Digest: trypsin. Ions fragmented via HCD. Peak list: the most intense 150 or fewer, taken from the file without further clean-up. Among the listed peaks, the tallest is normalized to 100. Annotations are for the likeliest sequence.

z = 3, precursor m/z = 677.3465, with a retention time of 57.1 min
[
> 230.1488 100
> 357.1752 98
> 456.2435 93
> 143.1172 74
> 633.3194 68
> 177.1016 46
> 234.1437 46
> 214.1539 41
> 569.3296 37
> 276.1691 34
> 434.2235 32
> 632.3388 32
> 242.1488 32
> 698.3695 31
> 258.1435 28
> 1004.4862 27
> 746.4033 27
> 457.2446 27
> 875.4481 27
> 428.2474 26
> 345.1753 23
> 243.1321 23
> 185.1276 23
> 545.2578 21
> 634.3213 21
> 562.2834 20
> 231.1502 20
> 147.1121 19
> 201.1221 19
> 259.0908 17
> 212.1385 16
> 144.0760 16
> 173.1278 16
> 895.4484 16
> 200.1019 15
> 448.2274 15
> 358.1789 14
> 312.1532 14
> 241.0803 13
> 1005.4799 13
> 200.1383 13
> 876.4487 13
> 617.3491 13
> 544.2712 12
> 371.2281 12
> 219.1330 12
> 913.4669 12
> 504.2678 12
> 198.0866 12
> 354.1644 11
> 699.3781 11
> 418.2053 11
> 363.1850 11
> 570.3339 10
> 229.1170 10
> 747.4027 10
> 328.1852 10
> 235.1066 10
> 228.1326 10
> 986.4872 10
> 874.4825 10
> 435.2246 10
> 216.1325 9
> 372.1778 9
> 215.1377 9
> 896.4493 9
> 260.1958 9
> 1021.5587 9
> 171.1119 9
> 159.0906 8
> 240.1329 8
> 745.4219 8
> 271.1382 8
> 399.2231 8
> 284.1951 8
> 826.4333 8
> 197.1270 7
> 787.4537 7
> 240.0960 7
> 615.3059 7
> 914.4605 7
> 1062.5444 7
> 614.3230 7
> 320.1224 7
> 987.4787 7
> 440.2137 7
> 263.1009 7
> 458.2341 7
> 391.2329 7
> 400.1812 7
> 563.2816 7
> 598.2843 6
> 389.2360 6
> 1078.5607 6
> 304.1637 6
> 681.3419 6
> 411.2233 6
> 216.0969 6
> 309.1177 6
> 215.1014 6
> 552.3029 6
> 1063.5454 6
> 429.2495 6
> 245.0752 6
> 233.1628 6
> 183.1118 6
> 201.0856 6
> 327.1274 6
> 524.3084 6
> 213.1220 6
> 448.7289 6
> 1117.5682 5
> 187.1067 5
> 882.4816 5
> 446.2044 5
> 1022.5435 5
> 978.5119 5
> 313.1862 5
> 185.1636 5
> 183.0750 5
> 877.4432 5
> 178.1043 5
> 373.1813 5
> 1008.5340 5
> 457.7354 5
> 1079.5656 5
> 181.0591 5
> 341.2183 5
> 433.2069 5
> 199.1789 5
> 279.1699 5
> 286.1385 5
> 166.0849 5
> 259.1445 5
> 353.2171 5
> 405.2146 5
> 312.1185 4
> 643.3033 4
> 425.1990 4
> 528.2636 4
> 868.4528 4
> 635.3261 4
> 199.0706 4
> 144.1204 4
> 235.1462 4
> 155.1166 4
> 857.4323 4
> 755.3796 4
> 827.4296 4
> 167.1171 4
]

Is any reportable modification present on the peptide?
Yep: carbamidomethylation on the N-terminus.

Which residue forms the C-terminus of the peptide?
The residue is lysine (K).

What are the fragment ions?
- a1, 143.1172
- a1 isotope, 144.1204
- y1, 147.1121
- b1, 171.1119
- int SL-CO, 173.1278
- int AE-H2O, 183.0750
- int SL-H2O, 183.1118
- int LA, 185.1276
- int DV-CO, 187.1067
- int QS-H2O, 198.0866
- int AQ, 200.1019
- int AE, 201.0856
- int SL, 201.1221
- a2, 214.1539
- int DV, 215.1014
- int LE-CO, 215.1377
- int QS, 216.0969
- y2-H2O, 216.1325
- y2, 234.1437
- y2 isotope, 235.1462
- int EE-H2O, 241.0803
- b2, 242.1488
- int LE, 243.1321
- int EE, 259.0908
- int AQA, 271.1382
- int ADV, 286.1385
- int LAQ, 313.1862
- int DVL, 328.1852
- y3-H2O, 345.1753
- int LEE-H2O, 354.1644
- b3, 357.1752
- b3 isotope, 358.1789
- y3, 363.1850
- int LEE, 372.1778
- int LEE isotope, 373.1813
- int ADVL, 399.2231
- int AQAE, 400.1812
- a4, 428.2474
- a4 isotope, 429.2495
- y4, 434.2235
- y4 isotope, 435.2246
- b4, 456.2435
- b4 isotope, 457.2446
- y5-H2O, 544.2712
- y5-NH3, 545.2578
- y5, 562.2834
- y5 isotope, 563.2816
- b5, 569.3296
- b5 isotope, 570.3339
- y6-H2O, 615.3059
- y6, 633.3194
- y6 isotope, 634.3213
- y6 2nd isotope, 635.3261
- b6, 698.3695
- b6 isotope, 699.3781
- y7, 746.4033
- y7 isotope, 747.4027
- b7, 826.4333
- b7 isotope, 827.4296
- y8-H2O, 857.4323
- y8, 875.4481
- y8 isotope, 876.4487
- b8-H2O, 895.4484
- b8-H2O isotope, 896.4493
- b8, 913.4669
- y9-H2O, 986.4872
- y9, 1004.4862
- b9-H2O, 1008.5340
- y10, 1117.5682

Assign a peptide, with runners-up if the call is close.
(cam)-LADVLEQSLEELAQAESK
Reliability: probable

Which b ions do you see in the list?
b1, b2, b3, b4, b5, b6, b7 and b8.